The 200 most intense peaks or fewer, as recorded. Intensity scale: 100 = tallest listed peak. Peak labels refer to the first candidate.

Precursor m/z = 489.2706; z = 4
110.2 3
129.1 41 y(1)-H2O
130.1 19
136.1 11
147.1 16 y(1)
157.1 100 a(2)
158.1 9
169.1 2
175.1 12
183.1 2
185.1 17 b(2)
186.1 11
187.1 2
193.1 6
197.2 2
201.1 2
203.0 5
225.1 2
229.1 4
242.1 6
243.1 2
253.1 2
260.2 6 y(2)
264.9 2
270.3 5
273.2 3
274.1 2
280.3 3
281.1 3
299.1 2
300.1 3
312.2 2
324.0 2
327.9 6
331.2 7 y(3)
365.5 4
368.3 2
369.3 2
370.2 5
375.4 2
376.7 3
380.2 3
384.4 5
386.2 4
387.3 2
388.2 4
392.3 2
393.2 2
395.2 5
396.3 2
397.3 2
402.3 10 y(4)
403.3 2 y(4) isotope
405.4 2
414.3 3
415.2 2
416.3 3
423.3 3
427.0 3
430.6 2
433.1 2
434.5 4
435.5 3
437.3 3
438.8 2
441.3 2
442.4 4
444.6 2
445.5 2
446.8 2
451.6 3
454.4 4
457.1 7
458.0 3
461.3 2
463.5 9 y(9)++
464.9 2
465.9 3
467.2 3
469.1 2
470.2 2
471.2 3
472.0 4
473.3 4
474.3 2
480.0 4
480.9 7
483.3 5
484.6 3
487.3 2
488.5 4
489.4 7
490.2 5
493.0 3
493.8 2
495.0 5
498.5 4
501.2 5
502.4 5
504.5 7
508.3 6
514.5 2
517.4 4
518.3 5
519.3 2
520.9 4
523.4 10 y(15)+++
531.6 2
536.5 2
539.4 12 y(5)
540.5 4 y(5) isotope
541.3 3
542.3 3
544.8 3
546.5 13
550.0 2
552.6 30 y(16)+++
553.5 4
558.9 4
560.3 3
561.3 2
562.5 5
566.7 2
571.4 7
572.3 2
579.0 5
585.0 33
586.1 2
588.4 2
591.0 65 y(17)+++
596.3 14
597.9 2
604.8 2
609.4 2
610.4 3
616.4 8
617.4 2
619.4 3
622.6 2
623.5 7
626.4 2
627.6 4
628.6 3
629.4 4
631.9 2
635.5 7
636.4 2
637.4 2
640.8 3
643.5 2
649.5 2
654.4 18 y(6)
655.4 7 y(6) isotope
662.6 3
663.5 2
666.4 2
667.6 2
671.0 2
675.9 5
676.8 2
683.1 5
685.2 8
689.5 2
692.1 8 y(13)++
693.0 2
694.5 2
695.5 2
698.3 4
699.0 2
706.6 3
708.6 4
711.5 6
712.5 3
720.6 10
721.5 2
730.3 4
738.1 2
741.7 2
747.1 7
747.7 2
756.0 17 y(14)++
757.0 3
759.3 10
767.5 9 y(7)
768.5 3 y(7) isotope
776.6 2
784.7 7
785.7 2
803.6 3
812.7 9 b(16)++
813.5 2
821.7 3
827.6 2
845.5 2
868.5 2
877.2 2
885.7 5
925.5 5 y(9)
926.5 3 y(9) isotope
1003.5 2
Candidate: AIDSGKLKTDGTIDHAALK (0.99)
Modified residues: none; Theoretical neutral mass: 1953.0531 Da; Mass error: +0.1 ppm; Share of listed intensity explained: 38%; Protein: Large ribosomal subunit protein uL15 (rplO, A0A147J9D6); Precursor neutral mass: 1953.053 Da; Residues whose order the peaks leave open: A1-I2, L7-D10, G11-T12

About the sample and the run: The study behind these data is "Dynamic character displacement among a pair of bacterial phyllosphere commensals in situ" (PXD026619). Organisms in this study: Rhizobium sp. Leaf68 and Sphingomonas sp. Leaf257. The peptides come from proteins digested with trypsin. Spectra were acquired by HCD fragmentation; the instrument was Orbitrap Fusion. Fragment tolerance: 0.5 m/z.